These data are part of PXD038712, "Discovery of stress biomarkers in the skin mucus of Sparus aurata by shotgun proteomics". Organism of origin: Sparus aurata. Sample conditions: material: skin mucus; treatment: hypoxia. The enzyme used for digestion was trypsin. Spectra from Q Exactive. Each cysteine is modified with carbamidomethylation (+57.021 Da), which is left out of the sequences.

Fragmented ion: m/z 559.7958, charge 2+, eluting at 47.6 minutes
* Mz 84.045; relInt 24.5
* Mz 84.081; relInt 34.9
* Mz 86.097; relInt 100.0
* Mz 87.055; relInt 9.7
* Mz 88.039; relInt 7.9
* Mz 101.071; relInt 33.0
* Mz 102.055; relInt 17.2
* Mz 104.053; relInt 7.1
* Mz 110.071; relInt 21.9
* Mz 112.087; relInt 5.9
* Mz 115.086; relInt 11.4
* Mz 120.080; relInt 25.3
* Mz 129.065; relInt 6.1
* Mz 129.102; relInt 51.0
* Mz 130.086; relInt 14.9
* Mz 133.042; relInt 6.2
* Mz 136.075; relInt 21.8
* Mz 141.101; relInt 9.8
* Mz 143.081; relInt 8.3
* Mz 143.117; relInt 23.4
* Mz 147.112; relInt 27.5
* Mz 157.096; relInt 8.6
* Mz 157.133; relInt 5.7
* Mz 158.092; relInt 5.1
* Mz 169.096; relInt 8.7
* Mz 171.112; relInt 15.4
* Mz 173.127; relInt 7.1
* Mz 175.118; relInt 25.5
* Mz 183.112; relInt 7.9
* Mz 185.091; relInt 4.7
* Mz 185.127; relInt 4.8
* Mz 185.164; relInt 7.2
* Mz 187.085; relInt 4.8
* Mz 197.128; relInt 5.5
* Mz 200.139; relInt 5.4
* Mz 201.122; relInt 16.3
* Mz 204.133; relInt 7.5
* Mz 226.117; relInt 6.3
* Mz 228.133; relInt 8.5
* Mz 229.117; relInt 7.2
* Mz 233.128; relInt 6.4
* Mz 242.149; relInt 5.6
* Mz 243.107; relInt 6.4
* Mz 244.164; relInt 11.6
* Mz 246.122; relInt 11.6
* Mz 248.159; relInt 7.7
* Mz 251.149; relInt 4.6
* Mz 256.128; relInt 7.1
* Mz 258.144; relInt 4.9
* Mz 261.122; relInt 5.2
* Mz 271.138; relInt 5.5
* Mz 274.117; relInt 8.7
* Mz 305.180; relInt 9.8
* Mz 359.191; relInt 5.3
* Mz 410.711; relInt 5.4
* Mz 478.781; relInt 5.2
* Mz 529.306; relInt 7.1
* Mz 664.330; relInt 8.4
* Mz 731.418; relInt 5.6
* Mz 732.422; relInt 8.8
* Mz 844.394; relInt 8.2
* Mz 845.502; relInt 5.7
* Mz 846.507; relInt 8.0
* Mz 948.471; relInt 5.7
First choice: VNQLMEVTGK
Match confidence: 0.75
Could also be: GLAGESGNKGTK 0.10
Measured neutral mass: 1117.577 Da
Labelled peaks (first sequence):
- 147.11: y1
- 204.13: y2
- 305.18: y3
- 664.33: y6
- 129.10: y1-H2O
- 130.09: y1-NH3
- 258.14: y5-H2O++
- 84.05: imm. E-H2O
- 84.08: imm. K-NH3
- 86.10: imm. L/I
- 87.06: imm. N
- 101.07: imm. Q
- 102.06: imm. E
- 104.05: imm. M